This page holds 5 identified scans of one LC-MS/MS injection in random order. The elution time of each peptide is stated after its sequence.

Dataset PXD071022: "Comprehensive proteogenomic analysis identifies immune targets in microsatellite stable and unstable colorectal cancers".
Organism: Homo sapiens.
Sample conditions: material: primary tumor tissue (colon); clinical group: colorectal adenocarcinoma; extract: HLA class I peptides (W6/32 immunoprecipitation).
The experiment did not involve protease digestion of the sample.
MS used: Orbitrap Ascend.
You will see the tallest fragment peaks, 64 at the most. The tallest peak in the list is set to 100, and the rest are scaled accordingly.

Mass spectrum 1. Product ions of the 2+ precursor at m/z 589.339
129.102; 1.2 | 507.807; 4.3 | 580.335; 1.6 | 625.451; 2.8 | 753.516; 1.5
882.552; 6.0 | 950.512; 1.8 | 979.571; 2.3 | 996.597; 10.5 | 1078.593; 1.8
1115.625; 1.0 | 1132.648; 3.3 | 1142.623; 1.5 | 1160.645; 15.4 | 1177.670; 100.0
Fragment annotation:
950.512,y7
1078.593,y8 +K
625.451,b5
753.516,b6 +Q
882.552,b7 +E
996.597,b8 +N
979.571,b8-NH3
580.335,p-H2O^2
1177.670,p
Top hit: VKRLKQENY - 99%
Eluted at 16.4 min

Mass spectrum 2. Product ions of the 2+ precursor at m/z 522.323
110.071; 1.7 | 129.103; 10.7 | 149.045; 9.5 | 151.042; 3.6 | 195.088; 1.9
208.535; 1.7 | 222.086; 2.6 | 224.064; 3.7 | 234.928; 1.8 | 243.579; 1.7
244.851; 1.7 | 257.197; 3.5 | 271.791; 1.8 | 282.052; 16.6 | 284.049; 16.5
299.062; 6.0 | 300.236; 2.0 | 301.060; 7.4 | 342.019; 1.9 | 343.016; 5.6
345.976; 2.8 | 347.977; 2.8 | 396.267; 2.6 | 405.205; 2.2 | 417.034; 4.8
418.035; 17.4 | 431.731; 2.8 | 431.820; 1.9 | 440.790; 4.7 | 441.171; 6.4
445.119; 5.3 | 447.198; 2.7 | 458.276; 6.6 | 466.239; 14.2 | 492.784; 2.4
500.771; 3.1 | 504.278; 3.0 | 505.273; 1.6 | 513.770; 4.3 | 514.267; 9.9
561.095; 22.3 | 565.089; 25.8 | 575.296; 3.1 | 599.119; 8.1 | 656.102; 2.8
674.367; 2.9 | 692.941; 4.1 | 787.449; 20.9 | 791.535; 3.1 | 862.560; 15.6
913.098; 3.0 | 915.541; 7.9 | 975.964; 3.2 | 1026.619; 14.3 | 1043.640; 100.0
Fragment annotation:
447.198,y4
575.296,y5 +K
674.367,y6 +V
787.449,y7 +L
915.541,y8 +K
458.276,y8^2
257.197,b2 +KK
791.535,b7
396.267,b7^2
862.560,b8 +A
1043.640,p
110.071,imm. H
Top hit: KKLVKGHAY - 99%
Eluted at 10.3 min

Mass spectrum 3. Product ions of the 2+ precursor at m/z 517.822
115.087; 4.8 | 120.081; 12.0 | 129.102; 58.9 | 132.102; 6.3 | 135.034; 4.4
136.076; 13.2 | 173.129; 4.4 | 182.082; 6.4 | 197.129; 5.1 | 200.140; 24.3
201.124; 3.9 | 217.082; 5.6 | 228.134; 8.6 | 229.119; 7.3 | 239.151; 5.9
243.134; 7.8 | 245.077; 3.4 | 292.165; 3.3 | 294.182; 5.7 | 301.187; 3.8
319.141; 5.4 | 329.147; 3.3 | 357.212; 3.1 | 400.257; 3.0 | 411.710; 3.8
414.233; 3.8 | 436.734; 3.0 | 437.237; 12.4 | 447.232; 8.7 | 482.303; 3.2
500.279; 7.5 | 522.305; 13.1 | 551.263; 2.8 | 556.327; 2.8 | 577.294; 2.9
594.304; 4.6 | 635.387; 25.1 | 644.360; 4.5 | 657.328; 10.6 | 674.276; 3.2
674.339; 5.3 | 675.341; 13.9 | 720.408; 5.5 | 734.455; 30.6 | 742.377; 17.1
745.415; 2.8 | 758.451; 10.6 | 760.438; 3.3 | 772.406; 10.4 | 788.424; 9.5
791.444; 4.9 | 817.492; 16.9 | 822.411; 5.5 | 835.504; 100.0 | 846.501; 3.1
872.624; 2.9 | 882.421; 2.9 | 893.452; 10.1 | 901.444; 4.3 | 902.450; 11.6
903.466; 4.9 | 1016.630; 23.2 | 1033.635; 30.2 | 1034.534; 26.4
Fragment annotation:
182.082,y1 +Y
522.305,y4 +AIR
635.387,y5 +L
734.455,y6 +V
835.504,y7 +T
482.303,y8^2 +K
200.140,b2 +AK
301.187,b3 +T
400.257,b4 +V
817.492,y7-H2O
136.076,imm. Y
Top hit: AKTVLAIRY - 99%
Eluted at 59.0 min

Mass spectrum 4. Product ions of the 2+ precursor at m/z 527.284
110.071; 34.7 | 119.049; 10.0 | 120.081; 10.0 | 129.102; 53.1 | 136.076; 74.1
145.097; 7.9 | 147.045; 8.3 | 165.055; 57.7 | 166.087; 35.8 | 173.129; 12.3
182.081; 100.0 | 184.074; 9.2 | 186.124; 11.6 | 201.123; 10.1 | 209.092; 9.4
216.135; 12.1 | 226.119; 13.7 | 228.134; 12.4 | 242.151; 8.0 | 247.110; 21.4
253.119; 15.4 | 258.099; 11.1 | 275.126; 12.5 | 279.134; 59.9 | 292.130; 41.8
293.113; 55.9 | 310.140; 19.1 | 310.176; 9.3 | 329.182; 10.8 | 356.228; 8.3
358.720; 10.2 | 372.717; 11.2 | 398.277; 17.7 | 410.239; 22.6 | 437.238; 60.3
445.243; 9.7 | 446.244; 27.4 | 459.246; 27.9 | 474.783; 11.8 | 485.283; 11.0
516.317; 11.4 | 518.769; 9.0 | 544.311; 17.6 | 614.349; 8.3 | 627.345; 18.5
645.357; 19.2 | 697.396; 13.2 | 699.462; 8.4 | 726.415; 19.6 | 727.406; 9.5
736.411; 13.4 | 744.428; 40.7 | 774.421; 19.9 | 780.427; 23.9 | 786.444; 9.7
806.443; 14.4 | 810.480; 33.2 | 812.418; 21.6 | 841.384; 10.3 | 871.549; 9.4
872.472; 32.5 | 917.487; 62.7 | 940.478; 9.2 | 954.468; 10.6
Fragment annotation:
182.081,y1 +Y
310.140,y2 +Q
216.135,b2 +SK
445.243,b4 +TQ
544.311,b5 +V
645.357,b6 +T
744.428,b7 +V
372.717,b7^2
292.130,y2-H2O
293.113,y2-NH3
627.345,b6-H2O
726.415,b7-H2O
727.406,b7-NH3
516.317,a5
518.769,p-NH3^2
329.182,int TQV
136.076,imm. Y
Top hit: SKTQVTVQY - 99%
Eluted at 40.8 min

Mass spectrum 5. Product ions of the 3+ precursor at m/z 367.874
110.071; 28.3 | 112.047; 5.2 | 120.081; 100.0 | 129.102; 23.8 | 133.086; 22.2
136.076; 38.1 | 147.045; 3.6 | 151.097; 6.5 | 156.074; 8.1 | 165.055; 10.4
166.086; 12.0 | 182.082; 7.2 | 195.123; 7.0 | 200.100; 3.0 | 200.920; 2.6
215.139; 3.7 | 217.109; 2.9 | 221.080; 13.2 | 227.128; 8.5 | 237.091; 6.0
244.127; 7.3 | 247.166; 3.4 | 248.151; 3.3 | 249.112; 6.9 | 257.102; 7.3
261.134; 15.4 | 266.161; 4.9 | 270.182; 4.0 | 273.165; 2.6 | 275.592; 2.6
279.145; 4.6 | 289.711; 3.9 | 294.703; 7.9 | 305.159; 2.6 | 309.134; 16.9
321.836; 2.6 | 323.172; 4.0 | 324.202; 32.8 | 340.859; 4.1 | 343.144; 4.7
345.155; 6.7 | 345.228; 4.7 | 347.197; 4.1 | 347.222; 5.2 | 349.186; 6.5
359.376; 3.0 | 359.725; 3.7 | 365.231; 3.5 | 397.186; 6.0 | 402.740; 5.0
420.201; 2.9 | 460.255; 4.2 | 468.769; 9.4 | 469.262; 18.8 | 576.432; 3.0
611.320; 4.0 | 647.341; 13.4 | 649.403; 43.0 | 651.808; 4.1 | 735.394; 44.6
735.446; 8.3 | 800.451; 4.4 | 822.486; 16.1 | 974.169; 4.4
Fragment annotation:
166.086,y1 +F
266.161,b2 +HK
365.231,b3 +V
247.166,b4^2 +K
735.446,b6 +LE
822.486,b7 +S
468.769,b8^2 +N
248.151,b2-H2O
347.222,b3-H2O
294.703,b5-H2O^2
402.740,b7-H2O^2
460.255,b8-NH3^2
110.071,imm. H
120.081,imm. F
Top hit: HKVKLESNF - 99%
Eluted at 33.7 min